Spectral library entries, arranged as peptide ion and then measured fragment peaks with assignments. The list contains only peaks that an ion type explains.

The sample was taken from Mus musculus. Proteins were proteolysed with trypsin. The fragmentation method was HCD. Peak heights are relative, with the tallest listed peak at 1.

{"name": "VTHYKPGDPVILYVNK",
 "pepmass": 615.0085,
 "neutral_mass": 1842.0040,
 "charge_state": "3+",
 "ms2": {"110.072": [0.604, "imm(H)"], "129.102": [1.000, "y1-H2O"], "130.086": [0.247, "y1-NH3"], "136.076": [0.502, "imm(Y)"], "147.113": [0.270, "y1"], "169.134": [0.507, "PV-CO internal"], "173.128": [0.468, "a2"], "197.128": [0.406, "PV internal"], "201.123": [0.273, "b2"], "227.175": [0.184, "IL internal"], "239.114": [0.195, "TH internal"], "244.129": [0.288, "y2-NH3"], "261.156": [0.841, "y2"], "270.108": [0.272, "PGD internal"], "273.134": [0.171, "HY-CO internal"], "277.155": [0.177, "LY internal"], "292.166": [0.162, "YK internal"], "301.129": [0.304, "HY internal"], "310.212": [0.265, "PVI internal"], "320.171": [0.151, "b3-H2O"], "338.182": [0.424, "b3"], "360.224": [0.462, "y3"], "390.239": [0.175, "ILY internal"], "402.178": [0.119, "THY internal"], "423.297": [0.126, "PVIL internal"], "449.724": [0.253, "b8++"], "473.291": [0.129, "y8++"], "498.251": [0.298, "b9++"], "501.245": [0.299, "b4"], "523.288": [0.606, "y4"], "547.785": [0.379, "b10++"], "586.361": [0.146, "PVILY internal"], "604.326": [0.361, "b11++"], "636.372": [0.747, "y5"], "660.869": [0.117, "b12++"], "749.456": [0.987, "y6"], "848.525": [0.201, "y7"], "880.430": [0.155, "b8-H2O"], "898.441": [0.272, "b8"], "945.576": [0.419, "y8"], "1094.558": [0.144, "b10"], "1214.674": [0.253, "y11"]}}
Probability: 0.99

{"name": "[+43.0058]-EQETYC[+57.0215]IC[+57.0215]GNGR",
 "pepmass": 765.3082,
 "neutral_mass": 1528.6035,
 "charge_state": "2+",
 "ms2": {"101.071": [0.244, "imm(Q)"], "102.056": [0.050, "imm(E)"], "133.043": [0.043, "imm(C(cam))"], "136.076": [0.196, "imm(Y)"], "145.061": [0.054, "a1"], "173.056": [0.290, "b1"], "175.119": [0.047, "y1"], "232.140": [0.082, "y2"], "240.098": [0.239, "QE-H2O internal"], "258.109": [0.275, "QE internal"], "301.114": [0.264, "b2"], "341.146": [0.198, "QET-H2O internal"], "359.156": [0.048, "QET internal"], "403.203": [0.290, "y4"], "430.156": [0.158, "b3"], "513.195": [0.277, "b4-H2O"], "531.202": [0.079, "b4"], "546.211": [0.140, "y5-NH3"], "563.235": [0.617, "y5"], "670.280": [0.065, "y11-H2O++"], "676.258": [0.055, "b5-H2O"], "676.318": [0.484, "y6"], "819.326": [0.055, "y7-NH3"], "836.349": [1.000, "y7"], "999.413": [0.734, "y8"], "1100.460": [0.645, "y9"], "1211.488": [0.068, "y10-H2O"], "1229.506": [0.386, "y10"]}}
Probability: 0.90

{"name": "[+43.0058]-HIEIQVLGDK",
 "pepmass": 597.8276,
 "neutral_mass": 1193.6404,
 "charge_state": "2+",
 "ms2": {"101.071": [0.235, "imm(Q)"], "110.072": [1.000, "imm(H)"], "129.102": [0.327, "y1-H2O"], "130.087": [0.171, "y1-NH3"], "147.113": [0.357, "y1"], "153.077": [0.484, "a1"], "181.072": [0.671, "b1"], "242.150": [0.137, "IQ internal"], "243.134": [0.050, "IE internal"], "262.140": [0.139, "y2"], "294.156": [0.134, "b2"], "319.161": [0.474, "y3"], "341.218": [0.121, "IQV internal"], "353.183": [0.096, "EIQ-H2O internal"], "371.192": [0.123, "EIQ internal"], "423.199": [0.046, "b3"], "432.246": [0.526, "y4"], "470.261": [0.149, "EIQV internal"], "531.316": [0.265, "y5"], "536.285": [0.090, "b4"], "589.314": [0.132, "precursor-NH3++"], "642.347": [0.120, "y6-NH3"], "647.318": [0.175, "b5-NH3"], "659.372": [0.227, "y6"], "746.384": [0.053, "b6-NH3"], "772.457": [0.434, "y7"], "883.486": [0.102, "y8-H2O"], "901.499": [0.670, "y8"], "1014.582": [0.451, "y9"]}}
Probability: 0.90